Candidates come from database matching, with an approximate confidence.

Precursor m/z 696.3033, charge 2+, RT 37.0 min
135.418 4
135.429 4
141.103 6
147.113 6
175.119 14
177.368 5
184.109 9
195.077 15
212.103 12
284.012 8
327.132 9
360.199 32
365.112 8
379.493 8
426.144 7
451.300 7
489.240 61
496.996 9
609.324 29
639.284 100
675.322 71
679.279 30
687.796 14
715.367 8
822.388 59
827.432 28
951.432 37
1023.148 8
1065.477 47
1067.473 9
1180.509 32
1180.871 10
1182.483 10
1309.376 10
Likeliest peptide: NPN(deam)NEFWEANR
How sure: firm, 99%
Lower-ranked matches: none in contention
Calculated monoisotopic mass: 1390.5902 Da
Error: +1.3 ppm
Observed mass: 1390.592 Da
Order taken from the database: A9-N10
What each peak is:
y1+ 175.119
y3+ 360.199
y4+ 489.240
y5+ 675.322
y6+ 822.388
y7+ 951.432
y8+ 1065.477
y9+ 1180.509
y10++ 639.284
b2+ 212.103
b3+ 327.132
b2-NH3+ 195.077
a2+ 184.109
precursor-NH3++ 687.796

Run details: The biological material was derived from Homo sapiens. The digesting enzyme was trypsin. The data were collected using HCD fragmentation.